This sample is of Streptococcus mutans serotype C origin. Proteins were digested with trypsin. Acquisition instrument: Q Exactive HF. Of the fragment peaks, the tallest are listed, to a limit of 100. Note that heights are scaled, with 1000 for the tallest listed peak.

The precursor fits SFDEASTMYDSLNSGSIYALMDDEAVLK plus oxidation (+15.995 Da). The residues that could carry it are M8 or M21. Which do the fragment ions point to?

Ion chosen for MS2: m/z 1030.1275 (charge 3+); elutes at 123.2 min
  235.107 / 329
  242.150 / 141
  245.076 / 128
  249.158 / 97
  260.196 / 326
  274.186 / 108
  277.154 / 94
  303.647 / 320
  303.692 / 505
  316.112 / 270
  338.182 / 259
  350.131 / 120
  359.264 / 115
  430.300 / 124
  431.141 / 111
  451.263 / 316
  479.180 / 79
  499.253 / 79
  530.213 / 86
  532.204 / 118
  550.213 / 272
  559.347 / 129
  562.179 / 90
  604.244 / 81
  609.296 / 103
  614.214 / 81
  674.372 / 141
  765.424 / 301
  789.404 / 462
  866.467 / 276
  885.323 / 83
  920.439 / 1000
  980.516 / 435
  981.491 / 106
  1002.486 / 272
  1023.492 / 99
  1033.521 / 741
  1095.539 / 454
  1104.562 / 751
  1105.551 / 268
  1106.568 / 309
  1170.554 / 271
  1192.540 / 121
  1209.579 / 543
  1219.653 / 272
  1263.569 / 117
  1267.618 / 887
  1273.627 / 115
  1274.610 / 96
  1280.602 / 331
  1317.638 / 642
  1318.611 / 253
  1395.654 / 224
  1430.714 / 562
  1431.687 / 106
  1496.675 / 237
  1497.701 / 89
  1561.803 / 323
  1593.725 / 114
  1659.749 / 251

The modified residue is M8: SFDEASTM(+15.99)YDSLNSGSIYALMDDEAVLK. The ion evidence from y8 at 920.439, y10 at 1104.562 and y11 at 1267.618 matches a modified M8 and not a modification on M21.

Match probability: 99%
Fragment matches: 235.107 b2, 260.196 y2, 316.112 DEA internal, 350.131 b3, 359.264 y3, 430.300 y4, 431.141 DDEA internal, 479.180 b4, 532.204 b5-H2O, 550.213 b5, 559.347 y5, 674.372 y6, 789.404 y7, 885.323 b8, 920.439 y8, 1033.521 y9, 1104.562 y10, 1267.618 y11
Probable second peptide in the scan: LQMDLLGHDFFIYTDANDNTTNVLYR [z=3] - 242.150 b2, 338.182 y2, 451.263 y3, 765.424 y6, 866.467 y7, 980.516 y8, 1023.492 b9, 1095.539 y9, 1170.554 b10, 1209.579 y10, 1395.654 y12, 1430.714 b12, 1659.749 y14